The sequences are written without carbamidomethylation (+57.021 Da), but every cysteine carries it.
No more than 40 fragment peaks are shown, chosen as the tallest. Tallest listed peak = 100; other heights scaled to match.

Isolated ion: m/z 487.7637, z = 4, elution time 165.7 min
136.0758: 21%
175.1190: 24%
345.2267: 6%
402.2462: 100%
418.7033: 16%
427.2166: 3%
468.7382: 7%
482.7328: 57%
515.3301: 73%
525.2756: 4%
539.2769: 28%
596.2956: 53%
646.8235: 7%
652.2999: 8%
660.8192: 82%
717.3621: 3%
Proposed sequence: RANELHDQLNELLGVAR
How sure: 0.99
Molecular formula: C82H138N28O27
Error: -1.5 ppm
Explained intensity: 91%
Cleavages seen: 9 of 16
Protein match: Uncharacterized protein (PP_0020, Q88RV9)
Protein positions: 223-239
Residues whose order the peaks leave open: R1-D7, V15-A16
Identified fragments: 175.12 y(1), 345.23 y(3), 402.25 y(4), 418.70 b(7)²⁺, 482.73 b(8)²⁺, 515.33 y(5), 539.28 b(9)²⁺, 596.30 b(10)²⁺, 652.30 b(11)-NH3²⁺, 660.82 b(11)²⁺, 717.36 b(12)²⁺

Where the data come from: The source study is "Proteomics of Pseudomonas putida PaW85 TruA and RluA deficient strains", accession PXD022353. Source species: Pseudomonas putida KT2440. Digestion of the proteins employed trypsin. Tandem mass spectra were obtained on LTQ Orbitrap XL.